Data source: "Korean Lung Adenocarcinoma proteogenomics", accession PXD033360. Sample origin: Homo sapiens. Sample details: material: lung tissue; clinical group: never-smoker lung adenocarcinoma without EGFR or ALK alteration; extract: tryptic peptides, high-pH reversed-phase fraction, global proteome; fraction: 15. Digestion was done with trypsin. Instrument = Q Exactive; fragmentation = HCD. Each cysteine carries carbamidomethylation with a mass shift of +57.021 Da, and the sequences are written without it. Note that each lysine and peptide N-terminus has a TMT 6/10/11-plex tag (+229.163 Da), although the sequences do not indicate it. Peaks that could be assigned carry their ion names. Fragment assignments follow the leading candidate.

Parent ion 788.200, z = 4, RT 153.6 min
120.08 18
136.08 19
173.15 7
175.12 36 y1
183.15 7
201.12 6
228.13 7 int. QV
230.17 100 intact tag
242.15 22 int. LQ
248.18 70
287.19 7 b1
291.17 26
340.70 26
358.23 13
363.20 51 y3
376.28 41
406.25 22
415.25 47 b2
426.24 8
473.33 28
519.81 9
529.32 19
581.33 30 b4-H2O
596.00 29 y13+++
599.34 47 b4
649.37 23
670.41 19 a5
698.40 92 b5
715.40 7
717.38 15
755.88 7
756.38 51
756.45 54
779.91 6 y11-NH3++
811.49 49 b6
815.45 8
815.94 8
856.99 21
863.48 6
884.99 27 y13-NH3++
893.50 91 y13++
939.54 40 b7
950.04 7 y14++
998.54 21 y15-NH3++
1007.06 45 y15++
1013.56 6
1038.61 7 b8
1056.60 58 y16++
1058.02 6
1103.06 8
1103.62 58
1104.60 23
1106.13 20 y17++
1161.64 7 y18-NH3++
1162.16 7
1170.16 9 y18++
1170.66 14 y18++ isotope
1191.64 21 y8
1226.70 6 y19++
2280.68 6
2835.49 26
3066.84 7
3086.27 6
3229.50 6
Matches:
  GQPSVLQVVNLPIVERPVCKDSTR 0.99
Modified residues: only the fixed ones | Elemental formula: C132[13C]8H239N37[15N]2O40S | Monoisotopic mass: 3148.7796 Da | Intensity explained: 58% | Backbone bonds with an ion: 13 of 23 | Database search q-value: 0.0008 | Protein match: Prothrombin (F2, P00734) | Protein positions: 518-541 | Protein's organism: Homo sapiens | Observed mass: 3148.771 Da